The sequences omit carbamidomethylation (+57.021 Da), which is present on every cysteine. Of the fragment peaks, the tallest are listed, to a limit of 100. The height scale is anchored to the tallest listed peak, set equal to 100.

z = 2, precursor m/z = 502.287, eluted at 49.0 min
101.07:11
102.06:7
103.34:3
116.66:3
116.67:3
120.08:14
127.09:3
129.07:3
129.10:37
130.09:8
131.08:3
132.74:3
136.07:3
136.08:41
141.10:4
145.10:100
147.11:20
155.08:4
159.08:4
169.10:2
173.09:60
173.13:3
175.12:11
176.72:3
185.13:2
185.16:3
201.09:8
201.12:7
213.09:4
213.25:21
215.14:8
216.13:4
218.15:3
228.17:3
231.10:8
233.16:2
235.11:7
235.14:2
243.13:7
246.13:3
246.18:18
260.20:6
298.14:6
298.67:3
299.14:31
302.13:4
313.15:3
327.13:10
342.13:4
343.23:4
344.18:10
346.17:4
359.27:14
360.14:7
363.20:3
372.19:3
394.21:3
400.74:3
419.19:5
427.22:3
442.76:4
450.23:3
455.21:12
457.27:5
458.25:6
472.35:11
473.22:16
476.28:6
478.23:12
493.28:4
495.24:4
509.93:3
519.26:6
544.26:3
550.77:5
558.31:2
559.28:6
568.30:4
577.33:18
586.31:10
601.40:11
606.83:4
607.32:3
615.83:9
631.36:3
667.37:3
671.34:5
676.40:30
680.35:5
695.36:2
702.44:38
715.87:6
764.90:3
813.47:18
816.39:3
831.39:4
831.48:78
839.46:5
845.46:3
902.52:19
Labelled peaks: y1+ 147.11 | y2+ 246.18 | y3+ 359.27 | y4+ 472.35 | y5+ 601.40 | y6+ 702.44 | y7+ 831.48 | y8+ 902.52 | b2+ 173.09 | b3+ 302.13 | y1-H2O+ 129.10 | y1-NH3+ 130.09 | y2-H2O+ 228.17 | y7-H2O+ 813.47 | y8-H2O++ 442.76 | b2-H2O+ 155.08 | a2+ 145.10 | precursor-H2O++ 493.28 | int(AE) 201.09 | int(ET-H2O) 213.09 | int(EL-CO) 215.14 | int(ET) 231.10 | int(EL) 243.13 | int(ETE-H2O) 342.13 | int(TEL) 344.18 | int(ETE) 360.14 | int(TELI) 457.27 | int(ETEL) 473.22 | imm(E) 102.06
Matches:
1. TAETELIVK [0.99]
Calculated monoisotopic mass: 1002.5597 Da
Explained intensity: 55%

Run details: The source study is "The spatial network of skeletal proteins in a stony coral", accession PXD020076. Species: Stylophora pistillata. The sample: material: skeleton (cleaned skeletal powder); treatment: BS3 cross-linking; extract: EDTA-soluble skeletal organic matrix. Digestion was done with trypsin. Acquisition instrument: Q Exactive HF.